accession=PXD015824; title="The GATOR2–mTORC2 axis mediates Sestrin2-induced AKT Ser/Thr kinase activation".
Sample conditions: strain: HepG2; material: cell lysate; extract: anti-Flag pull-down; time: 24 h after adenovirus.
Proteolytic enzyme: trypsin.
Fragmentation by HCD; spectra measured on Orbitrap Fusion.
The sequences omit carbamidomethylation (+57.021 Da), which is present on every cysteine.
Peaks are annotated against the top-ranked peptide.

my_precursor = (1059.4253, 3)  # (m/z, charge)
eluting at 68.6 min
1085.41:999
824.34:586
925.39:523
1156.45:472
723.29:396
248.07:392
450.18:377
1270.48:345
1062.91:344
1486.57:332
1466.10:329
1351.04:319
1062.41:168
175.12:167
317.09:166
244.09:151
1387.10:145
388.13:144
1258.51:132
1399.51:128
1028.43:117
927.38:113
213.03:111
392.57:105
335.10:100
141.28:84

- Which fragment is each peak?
  y1 = 175.12, internal EN = 244.09, b2 = 248.07, b3-H2O = 317.09, b3 = 335.10, b4-H2O = 388.13, y3 = 450.18, y5 = 723.29, y6 = 824.34, y7 = 925.39, y17(2+) = 1062.41, y17(2+) isotope = 1062.91, y8 = 1085.41, y9 = 1156.45, y10 = 1270.48, y11 = 1399.51, y12 = 1486.57

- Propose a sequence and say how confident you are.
  - SCSAAGQVYEHGEQWSENACTTCICDR (99%)

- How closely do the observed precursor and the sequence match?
  Calculated m/z: 1059.4235; error: +1.7 ppm.

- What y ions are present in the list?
  y1, y3, y5, y6, y7, y8, y9, y10, y11, y12 and y17.

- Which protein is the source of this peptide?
  Extracellular matrix organizing protein FRAS1 (FRAS1, Q86XX4), residues 220 to 246.